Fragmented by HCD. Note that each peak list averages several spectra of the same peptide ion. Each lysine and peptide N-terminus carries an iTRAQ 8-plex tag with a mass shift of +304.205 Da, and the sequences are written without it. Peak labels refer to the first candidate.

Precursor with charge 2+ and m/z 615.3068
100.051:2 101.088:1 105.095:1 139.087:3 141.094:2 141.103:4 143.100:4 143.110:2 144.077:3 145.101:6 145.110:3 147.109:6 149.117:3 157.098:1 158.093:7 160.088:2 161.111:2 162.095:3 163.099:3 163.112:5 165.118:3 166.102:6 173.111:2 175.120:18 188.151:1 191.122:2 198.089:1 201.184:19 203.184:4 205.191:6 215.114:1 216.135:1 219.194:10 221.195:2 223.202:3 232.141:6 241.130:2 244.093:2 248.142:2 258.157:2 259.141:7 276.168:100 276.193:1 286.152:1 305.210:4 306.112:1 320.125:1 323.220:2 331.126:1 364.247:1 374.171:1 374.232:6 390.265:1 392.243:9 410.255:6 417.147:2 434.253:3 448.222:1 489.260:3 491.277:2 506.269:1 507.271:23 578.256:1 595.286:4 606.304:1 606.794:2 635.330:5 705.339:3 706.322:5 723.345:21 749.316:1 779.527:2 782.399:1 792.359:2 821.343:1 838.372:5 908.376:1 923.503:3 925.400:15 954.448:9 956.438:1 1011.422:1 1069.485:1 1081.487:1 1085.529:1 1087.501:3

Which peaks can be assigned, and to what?
175.120 y_1, 276.168 y_2, 448.222 y_4, 595.286 y_5, 723.345 y_6, 838.372 y_7, 392.243 b_1, 507.271 b_2, 635.330 b_3, 782.399 b_4, 954.448 b_6, 158.093 y_1-NH3, 258.157 y_2-H2O, 259.141 y_2-NH3, 374.171 y_3-NH3, 578.256 y_5-NH3, 705.339 y_6-H2O, 706.322 y_6-NH3, 821.343 y_7-NH3, 489.260 b_2-H2O, 364.247 a_1, 606.304 parent-H2O++, 606.794 parent-NH3++, 244.093 internal N[+0.9840]Q, 320.125 internal FGD, 305.210 tag ion

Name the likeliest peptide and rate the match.
SN[+0.9840]QFGDTR
Match probability: 99%

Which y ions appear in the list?
y1, y2, y4, y5, y6 and y7.

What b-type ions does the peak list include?
b1, b2, b3, b4 and b6.